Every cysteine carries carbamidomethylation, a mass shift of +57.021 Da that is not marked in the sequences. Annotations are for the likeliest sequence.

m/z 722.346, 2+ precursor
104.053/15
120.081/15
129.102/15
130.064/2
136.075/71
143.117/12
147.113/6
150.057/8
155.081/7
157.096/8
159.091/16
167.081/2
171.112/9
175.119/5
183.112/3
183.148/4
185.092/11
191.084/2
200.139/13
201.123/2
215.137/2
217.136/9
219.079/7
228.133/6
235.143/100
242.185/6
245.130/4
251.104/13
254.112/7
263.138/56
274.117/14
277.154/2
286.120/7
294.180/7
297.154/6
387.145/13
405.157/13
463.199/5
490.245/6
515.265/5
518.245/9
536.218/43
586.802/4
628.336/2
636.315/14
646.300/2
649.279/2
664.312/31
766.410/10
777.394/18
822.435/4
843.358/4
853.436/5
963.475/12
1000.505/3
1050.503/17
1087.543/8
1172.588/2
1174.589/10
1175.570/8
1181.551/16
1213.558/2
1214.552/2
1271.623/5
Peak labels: y1 at 150.057, y2 at 251.104, y5 at 536.218, y6 at 664.312, y7 at 777.394, y8 at 963.475, y9 at 1050.503, y10 at 1181.551, b2 at 263.138, y6-18 at 646.300, b2-18 at 245.130, b4-18 at 463.199, b5-18 at 649.279, b10-18 at 1175.570, a2 at 235.143, int. PG at 155.081, int. MS-28 at 191.084, int. MS at 219.079, int. IK at 242.185, int. SW at 274.117, int. PGM at 286.120, int. MSW-18 at 387.145, int. MSW at 405.157, int. MSWI at 518.245, immonium M at 104.053, immonium Y at 136.075, immonium W at 159.091
Sequence: YVMSWIKPGMTM
Probability: 99%
Modifications: none
Cleavages seen: 8 of 11
Protein: Methionine aminopeptidase 2 (METAP2, P50579)
Position in protein: 182-193
Measured neutral mass: 1442.677 Da
Likely also present: AVPSSFSPFVEFK (2+, m/z 721.37): y1 at 147.113, b2 at 171.112, y2 at 294.180, y6 at 766.410, y7 at 853.436, y8 at 1000.505, y9 at 1087.543, y11 at 1271.623

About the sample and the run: Source species: Homo sapiens. Recorded for this sample: material: peripheral blood mononuclear cell nuclear extract; treatment: none (nuclear proteome); extract: nuclear extract, FASP digest; method: label-free, SAX fractionation; fraction: SAX pH 6. Fragmentation: HCD.